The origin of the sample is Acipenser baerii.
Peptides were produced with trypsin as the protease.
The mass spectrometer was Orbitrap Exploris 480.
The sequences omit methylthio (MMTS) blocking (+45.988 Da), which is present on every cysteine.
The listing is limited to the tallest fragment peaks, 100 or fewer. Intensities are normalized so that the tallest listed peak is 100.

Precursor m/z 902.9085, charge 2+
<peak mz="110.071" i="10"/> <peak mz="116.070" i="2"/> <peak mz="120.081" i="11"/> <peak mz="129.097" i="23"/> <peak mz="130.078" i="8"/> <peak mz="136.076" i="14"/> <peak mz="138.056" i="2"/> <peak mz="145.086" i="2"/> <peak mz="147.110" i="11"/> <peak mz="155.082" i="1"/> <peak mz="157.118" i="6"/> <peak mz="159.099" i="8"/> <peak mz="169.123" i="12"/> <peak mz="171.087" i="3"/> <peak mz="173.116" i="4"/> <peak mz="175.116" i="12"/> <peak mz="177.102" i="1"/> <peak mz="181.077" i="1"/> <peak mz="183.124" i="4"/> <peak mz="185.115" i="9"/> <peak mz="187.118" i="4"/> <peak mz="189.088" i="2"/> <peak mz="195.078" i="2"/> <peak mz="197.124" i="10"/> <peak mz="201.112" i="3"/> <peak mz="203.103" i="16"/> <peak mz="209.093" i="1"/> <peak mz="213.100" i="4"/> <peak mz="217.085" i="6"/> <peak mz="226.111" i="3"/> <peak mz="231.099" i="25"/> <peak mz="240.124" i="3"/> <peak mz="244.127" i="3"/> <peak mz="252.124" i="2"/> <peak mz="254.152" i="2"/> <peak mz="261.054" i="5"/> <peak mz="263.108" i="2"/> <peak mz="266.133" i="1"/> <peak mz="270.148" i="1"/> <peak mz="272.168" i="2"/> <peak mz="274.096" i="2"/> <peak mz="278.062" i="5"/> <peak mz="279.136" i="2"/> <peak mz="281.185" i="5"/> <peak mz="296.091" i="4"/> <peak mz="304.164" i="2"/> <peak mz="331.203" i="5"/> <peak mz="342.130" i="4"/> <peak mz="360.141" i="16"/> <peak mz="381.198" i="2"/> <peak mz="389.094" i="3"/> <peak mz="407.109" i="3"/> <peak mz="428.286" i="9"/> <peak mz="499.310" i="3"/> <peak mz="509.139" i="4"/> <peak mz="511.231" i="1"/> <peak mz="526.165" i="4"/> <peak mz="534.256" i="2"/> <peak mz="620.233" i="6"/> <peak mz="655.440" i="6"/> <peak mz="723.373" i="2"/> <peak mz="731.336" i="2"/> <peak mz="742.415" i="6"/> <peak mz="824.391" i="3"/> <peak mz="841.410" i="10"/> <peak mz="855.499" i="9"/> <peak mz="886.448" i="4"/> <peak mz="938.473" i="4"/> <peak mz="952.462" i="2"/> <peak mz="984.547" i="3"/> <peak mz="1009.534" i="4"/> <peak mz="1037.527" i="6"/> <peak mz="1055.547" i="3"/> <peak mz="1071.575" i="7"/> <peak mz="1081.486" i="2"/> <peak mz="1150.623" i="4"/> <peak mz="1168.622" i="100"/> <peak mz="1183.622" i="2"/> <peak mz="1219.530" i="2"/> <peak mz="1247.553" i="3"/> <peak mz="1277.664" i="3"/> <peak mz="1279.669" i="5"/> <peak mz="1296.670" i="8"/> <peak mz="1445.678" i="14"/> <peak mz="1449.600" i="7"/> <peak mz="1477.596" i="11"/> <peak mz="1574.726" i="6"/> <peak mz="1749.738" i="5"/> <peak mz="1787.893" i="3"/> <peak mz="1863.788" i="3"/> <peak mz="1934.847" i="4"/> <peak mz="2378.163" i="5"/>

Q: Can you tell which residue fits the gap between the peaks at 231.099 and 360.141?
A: With a residue mass of 129.043, glutamate (E) matches the gap of 129.042.

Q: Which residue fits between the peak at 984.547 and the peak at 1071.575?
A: The spacing of 87.028 matches serine (S), whose residue mass is 87.032.

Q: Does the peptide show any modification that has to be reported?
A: The answer is no.

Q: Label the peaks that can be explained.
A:
742.415 → y_6
855.499 → y_7
984.547 → y_8
1071.575 → y_9
1168.622 → y_10
1296.670 → y_11
1445.678 → y_12
1574.726 → y_13
231.099 → b_2
360.141 → b_3
509.139 → b_4
1219.530 → b_10
1477.596 → b_12
1150.623 → y_10-H2O
1279.669 → y_11-NH3
342.130 → b_3-H2O
203.103 → a_2
1449.600 → a_12
189.088 → internal SE-CO
217.085 → internal SE
278.062 → internal CQ
389.094 → internal ECQ-H2O
407.109 → internal ECQ

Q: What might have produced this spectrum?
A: {"TEECQPSEIREEPVL": "99%"}

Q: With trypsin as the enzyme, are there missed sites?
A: The missed-cleavage count is 1, with no cut after R10.

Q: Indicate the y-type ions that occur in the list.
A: y6, y7, y8, y9, y10, y11, y12 and y13.